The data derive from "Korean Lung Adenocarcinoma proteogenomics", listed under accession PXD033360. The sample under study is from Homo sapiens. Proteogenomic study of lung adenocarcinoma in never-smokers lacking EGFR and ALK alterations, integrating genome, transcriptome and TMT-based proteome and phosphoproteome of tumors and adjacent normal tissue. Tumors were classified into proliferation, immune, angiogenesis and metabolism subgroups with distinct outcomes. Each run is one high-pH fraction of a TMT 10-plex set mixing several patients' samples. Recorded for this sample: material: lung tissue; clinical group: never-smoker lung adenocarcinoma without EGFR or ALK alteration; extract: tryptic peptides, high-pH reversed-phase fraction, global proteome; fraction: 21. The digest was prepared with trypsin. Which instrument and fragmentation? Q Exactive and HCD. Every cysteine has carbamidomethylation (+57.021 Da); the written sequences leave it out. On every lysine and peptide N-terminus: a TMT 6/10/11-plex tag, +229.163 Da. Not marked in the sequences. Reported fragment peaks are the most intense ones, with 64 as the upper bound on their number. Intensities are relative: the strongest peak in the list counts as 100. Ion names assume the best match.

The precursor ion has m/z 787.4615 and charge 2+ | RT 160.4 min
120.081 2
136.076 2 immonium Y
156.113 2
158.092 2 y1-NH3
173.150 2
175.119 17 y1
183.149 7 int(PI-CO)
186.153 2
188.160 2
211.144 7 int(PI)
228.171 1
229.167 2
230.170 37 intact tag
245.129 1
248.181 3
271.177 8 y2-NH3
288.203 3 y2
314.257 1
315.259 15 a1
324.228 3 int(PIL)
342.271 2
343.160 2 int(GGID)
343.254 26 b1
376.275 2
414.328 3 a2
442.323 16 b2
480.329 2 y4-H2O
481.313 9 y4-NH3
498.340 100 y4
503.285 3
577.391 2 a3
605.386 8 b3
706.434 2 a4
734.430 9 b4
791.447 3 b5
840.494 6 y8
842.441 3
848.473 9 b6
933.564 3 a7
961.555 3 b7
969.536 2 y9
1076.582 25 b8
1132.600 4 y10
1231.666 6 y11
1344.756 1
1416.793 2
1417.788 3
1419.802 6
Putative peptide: IVYEGGIDPILR [0.99]
Mods: only the fixed ones | Chemical formula: C70[13C]4H121N16[15N]O20 | Intensity explained: 89% | Cleavages seen: 10 of 11 | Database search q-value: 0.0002 | Protein match: Eosinophil peroxidase (EPX, P11678) | Location: 509-520 | Organism: Homo sapiens | Measured neutral mass: 1572.908 Da | Order taken from the database: P9-I10